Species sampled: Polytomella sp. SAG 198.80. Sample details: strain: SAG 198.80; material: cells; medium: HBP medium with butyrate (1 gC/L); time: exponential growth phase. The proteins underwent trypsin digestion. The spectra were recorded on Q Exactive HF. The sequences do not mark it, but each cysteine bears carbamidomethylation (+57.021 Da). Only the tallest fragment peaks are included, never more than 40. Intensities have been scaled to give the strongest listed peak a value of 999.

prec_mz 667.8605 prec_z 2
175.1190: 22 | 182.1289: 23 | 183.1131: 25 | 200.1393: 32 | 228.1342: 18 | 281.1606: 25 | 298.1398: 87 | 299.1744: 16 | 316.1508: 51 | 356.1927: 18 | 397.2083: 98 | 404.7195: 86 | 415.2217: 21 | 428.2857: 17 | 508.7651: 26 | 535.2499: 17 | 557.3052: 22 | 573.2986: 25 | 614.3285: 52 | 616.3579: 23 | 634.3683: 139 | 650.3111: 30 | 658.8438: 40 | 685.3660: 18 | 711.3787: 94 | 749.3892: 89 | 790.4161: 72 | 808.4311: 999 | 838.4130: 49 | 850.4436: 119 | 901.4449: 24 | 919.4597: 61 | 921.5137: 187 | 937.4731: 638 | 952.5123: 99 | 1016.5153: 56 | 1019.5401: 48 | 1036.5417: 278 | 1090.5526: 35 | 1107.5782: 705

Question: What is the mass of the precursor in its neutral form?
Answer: The value is 1333.706 Da, the product of (m/z − 1.00728) and 2.

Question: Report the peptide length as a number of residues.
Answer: It contains 12 residues.

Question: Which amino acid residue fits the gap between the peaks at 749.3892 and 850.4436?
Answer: The match is threonine (T): gap 101.0544, residue mass 101.0477.

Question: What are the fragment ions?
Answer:
* 175.1190 = y(1)
* 200.1393 = a(2)
* 228.1342 = b(2)
* 281.1606 = b(3)-H2O
* 299.1744 = b(3)
* 634.3683 = y(5)
* 749.3892 = y(6)
* 850.4436 = y(7)
* 919.4597 = y(8)-H2O
* 937.4731 = y(8)
* 1036.5417 = y(9)
* 1090.5526 = y(10)-NH3
* 1107.5782 = y(10)

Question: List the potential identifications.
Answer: QVAVSTDQLAFR
Probability: 99%

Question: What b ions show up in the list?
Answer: b2 and b3.

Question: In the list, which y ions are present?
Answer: y1, y5, y6, y7, y8, y9 and y10.